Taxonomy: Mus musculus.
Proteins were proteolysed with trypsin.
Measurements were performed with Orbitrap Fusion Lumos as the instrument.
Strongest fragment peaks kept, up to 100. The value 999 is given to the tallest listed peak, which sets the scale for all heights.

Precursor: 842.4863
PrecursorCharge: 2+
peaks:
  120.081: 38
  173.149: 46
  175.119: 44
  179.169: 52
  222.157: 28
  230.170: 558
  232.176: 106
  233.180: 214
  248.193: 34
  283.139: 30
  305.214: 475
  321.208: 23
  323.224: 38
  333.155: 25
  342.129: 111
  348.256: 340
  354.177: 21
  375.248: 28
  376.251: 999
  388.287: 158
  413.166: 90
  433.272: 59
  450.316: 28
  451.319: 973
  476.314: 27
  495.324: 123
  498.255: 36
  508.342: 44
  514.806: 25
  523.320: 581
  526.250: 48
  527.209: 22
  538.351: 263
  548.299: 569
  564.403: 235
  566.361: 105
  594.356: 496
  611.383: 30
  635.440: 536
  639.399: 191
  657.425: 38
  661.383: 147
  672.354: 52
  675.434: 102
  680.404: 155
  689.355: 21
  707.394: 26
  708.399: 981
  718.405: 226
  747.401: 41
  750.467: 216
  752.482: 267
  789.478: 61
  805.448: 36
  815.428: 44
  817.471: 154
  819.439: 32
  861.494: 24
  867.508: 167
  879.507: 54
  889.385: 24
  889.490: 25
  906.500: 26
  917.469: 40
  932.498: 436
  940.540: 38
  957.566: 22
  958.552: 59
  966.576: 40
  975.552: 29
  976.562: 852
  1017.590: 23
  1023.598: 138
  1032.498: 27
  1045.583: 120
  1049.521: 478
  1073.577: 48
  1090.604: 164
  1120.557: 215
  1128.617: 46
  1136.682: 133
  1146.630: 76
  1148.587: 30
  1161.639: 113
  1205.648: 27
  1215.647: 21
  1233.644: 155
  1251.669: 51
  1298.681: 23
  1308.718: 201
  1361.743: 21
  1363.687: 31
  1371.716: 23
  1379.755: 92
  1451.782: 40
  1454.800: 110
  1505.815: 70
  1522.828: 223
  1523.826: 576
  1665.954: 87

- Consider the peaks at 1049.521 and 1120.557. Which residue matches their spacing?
  Taking the difference yields 71.036, in agreement with alanine (A), residue mass 71.037.

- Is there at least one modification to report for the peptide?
  Yes, it carries a TMTpro tag on the N-terminus and a TMTpro tag on K10.

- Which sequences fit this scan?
  - [TMTpro]-AFANPEDALK[TMTpro] | very strong

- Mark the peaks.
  {"120.081": "F immonium", "283.139": "internal ANP", "305.214": "tag ion", "333.155": "internal FAN", "342.129": "internal PED", "348.256": "a1", "376.251": "b1", "413.166": "internal PEDA", "451.319": "y1", "495.324": "a2", "523.320": "b2", "526.250": "internal PEDAL", "564.403": "y2", "566.361": "a3", "594.356": "b3", "635.440": "y3", "680.404": "a4", "708.399": "b4", "750.467": "y4", "805.448": "b5", "861.494": "y5-H2O", "879.507": "y5", "917.469": "b6-NH3", "958.552": "y6-H2O", "976.562": "y6", "1032.498": "b7-NH3", "1049.521": "b7", "1073.577": "y7-NH3", "1090.604": "y7", "1120.557": "b8", "1161.639": "y8", "1205.648": "a9", "1233.644": "b9", "1308.718": "y9"}